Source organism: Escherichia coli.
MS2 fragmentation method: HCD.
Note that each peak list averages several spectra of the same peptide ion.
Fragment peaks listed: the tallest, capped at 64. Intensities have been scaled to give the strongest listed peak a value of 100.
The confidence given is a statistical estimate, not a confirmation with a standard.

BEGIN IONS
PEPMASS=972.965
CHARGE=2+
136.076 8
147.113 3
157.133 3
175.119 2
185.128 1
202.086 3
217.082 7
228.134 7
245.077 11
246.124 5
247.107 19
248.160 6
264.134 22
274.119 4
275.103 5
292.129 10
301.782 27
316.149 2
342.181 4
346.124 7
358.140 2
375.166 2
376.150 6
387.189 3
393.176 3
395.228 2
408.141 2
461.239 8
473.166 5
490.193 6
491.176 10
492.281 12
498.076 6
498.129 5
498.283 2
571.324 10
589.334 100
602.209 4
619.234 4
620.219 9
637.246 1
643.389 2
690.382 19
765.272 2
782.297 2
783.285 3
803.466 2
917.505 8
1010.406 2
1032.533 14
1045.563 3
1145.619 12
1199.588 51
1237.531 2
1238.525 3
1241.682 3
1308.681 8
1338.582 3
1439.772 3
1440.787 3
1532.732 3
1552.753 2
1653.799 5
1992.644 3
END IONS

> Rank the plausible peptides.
{"QYTDEYLDNITPPFTK": 0.99}

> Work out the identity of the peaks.
immonium Y at 136.076, y1 at 147.113, internal TD at 217.082, internal NI at 228.134, internal DE at 245.077, y2 at 248.160, a2 at 264.134, b2-H2O at 274.119, b2-NH3 at 275.103, b2 at 292.129, internal PPF at 342.181, internal TDE at 346.124, b3-H2O at 375.166, b3-NH3 at 376.150, b3 at 393.176, y3 at 395.228, internal DEY at 408.141, b4-H2O at 490.193, b4-NH3 at 491.176, y4 at 492.281, y5-H2O at 571.324, y5 at 589.334, b5-H2O at 619.234, b5-NH3 at 620.219, b5 at 637.246, y6 at 690.382, b6-H2O at 782.297, b6-NH3 at 783.285, y7 at 803.466, y8 at 917.505, b8-H2O at 1010.406, y9 at 1032.533, y10 at 1145.619, b10-H2O at 1237.531, b10-NH3 at 1238.525, y11 at 1308.681, b11-H2O at 1338.582, y13 at 1552.753, y14 at 1653.799

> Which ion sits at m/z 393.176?
The annotation at m/z 393.176 is b3, which stands for the first 3 residues (QYT), charge 1+.

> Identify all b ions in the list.
b2, b3 and b5.

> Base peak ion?
It is y5 at m/z 589.334: the last 5 residues (PPFTK), charge 1+.